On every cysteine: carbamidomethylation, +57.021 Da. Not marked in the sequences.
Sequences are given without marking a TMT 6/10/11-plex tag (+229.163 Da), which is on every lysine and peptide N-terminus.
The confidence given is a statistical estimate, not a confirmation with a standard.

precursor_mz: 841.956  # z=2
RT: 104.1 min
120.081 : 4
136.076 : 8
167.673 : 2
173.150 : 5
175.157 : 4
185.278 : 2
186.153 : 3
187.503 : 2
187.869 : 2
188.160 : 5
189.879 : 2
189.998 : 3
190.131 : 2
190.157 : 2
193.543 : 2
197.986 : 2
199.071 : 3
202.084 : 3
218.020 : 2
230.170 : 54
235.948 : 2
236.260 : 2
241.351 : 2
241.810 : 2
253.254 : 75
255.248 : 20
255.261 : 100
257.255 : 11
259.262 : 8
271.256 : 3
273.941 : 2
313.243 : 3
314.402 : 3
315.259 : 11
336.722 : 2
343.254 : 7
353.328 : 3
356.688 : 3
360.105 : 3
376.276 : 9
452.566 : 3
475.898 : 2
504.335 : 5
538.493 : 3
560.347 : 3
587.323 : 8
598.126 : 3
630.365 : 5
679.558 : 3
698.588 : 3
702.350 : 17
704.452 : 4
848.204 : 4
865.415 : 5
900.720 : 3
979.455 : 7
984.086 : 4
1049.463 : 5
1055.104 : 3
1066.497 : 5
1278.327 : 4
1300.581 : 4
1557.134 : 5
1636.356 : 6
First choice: IEDDYNSLQK
Confidence in the match: almost certain, 99%
Modifications: only the fixed ones; Chemical formula: C68[13C]8H121N15[15N]2O25; Monoisotopic mass: 1681.8929 Da; Backbone bonds with an ion: 8 of 9; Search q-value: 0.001; Observed mass: 1681.897 Da
Labelled peaks: 230.170: cleaved tag, 702.350: b4+, 315.259: a1+, 376.276: y1+, 136.076: imm(Y), 587.323: b3+, 343.254: b1+, 979.455: b6+, 865.415: b5+, 1049.463: b7-NH3+, 1066.497: b7+, 504.335: y2+, 704.452: y4+

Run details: The specimen is from Mytilus galloprovincialis. Recorded for this sample: run type: fraction series; material: hemocytes; tmt mix: 5 control and 5 Vibrio splendidus infected pools; fraction: high pH fraction 3. Proteins were proteolysed with trypsin. Acquisition instrument: LTQ Orbitrap Elite.